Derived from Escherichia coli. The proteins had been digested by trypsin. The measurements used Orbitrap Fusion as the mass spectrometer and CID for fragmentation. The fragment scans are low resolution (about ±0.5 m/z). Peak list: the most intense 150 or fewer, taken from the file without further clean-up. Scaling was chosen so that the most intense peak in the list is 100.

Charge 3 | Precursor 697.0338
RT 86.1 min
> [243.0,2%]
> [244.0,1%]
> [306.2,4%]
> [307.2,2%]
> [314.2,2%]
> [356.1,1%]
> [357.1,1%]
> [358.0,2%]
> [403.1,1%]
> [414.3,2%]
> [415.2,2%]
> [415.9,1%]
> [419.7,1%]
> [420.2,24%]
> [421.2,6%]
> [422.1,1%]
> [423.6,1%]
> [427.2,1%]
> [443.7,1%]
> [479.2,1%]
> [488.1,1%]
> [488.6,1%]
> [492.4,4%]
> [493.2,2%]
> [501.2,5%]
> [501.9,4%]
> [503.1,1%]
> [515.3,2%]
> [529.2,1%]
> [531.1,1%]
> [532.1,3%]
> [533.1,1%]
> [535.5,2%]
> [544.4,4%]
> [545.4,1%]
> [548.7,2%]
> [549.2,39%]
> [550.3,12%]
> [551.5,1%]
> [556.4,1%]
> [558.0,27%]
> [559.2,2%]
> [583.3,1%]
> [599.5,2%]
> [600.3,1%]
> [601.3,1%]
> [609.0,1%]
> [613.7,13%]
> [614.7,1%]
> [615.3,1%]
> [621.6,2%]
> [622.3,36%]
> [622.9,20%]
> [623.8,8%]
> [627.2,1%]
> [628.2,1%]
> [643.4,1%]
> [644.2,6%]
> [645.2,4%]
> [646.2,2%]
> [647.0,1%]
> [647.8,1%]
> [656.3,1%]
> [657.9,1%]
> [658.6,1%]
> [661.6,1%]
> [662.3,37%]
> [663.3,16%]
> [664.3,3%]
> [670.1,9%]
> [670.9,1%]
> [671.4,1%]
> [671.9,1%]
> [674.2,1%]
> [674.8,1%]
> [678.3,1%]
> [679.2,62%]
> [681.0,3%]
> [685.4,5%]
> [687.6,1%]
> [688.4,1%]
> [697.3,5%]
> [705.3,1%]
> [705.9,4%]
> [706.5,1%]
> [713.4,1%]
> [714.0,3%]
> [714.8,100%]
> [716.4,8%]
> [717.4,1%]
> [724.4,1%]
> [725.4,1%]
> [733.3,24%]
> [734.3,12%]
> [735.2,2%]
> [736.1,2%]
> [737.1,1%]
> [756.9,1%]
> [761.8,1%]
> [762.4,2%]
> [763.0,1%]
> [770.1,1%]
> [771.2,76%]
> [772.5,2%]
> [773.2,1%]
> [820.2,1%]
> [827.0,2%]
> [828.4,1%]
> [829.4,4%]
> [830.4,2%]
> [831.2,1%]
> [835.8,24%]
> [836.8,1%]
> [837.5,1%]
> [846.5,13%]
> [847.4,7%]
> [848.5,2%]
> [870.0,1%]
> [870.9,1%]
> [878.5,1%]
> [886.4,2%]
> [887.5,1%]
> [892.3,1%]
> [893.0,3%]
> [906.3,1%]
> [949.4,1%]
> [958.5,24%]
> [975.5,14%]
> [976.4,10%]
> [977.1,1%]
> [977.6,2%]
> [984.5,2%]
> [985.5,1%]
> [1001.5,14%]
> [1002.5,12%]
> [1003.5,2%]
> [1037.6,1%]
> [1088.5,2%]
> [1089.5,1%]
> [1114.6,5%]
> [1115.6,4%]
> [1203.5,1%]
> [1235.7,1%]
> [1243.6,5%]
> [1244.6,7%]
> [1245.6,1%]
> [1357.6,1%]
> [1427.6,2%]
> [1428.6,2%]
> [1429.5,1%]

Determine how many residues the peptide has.
17 residues long.

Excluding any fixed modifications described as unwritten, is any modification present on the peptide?
Yes, it has a TMT 6/10/11-plex tag on the N-terminus.

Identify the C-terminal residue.
Arginine, R.

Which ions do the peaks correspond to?
306.2 y2, 420.2 y3, 549.2 y4, 662.3 y5, 733.3 y6, 846.5 y7, 975.5 y8, 515.3 b3, 886.4 b7, 1001.5 b8, 501.2 b8++, 1114.6 b9, 558.0 b9++, 1243.6 b10, 622.3 b10++, 679.2 b11++, 714.8 b12++, 771.2 b13++, 835.8 b14++, 532.1 y4-NH3, 984.5 b8-NH3, 492.4 b8-H2O++, 670.1 b11-H2O++, 613.7 b10-H2O++ or b10-NH3++, 958.5 y8-NH3 or b16++, 421.2 y3 13C, 533.1 y4-NH3 13C, 550.3 y4 13C, 663.3 y5 13C, 734.3 y6 13C, 847.4 y7 13C, 887.5 b7 13C, 976.4 y8 13C, 985.5 b8-NH3 13C, 1115.6 b9 13C

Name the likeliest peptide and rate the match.
(+229.16)-ALTEANGDIELAIENMR
Conf.: almost certain